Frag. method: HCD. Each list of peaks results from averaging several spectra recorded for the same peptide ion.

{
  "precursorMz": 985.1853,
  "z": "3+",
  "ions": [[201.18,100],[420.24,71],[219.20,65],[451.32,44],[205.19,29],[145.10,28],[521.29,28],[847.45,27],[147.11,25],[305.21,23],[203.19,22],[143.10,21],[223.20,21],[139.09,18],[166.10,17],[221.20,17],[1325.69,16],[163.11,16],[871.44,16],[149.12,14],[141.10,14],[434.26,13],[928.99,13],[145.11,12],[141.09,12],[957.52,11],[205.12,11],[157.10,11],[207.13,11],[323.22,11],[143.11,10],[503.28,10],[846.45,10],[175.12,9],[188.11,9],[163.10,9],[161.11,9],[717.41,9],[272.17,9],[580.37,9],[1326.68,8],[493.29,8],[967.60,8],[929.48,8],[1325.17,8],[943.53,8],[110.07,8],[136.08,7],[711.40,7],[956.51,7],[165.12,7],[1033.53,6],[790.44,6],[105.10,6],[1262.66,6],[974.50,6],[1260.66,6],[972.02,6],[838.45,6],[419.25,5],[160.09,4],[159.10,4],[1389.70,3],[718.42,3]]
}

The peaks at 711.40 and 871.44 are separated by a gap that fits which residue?
The gap amounts to 160.04; the matching residue is cysteine (C) with carbamidomethylation at residue mass 160.03.

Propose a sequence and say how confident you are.
(+304.21)-DTPVEQGK(+304.21)DDYLIC(+57.02)MEK(+304.21), secure, 99%

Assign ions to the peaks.
451.32 → y1
580.37 → y2
711.40 → y3
871.44 → y4
1260.66 → y7
420.24 → b1
521.29 → b2
717.41 → b4
846.45 → b5
974.50 → b6
847.45 → b10^2+
928.99 → b11^2+
503.28 → b2-H2O
956.51 → b6-H2O
838.45 → b10-H2O^2+
1033.53 → b13-NH3^2+
493.29 → a2
136.08 → imm(Y)
305.21 → whole tag
718.42 → b4 isotope
929.48 → b11^2+ isotope

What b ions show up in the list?
b1, b2, b4, b5, b6, b10 and b11.

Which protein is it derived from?
Dihydroorotate dehydrogenase (quinone) (pyrD, P0A7E1), residues 145 to 161.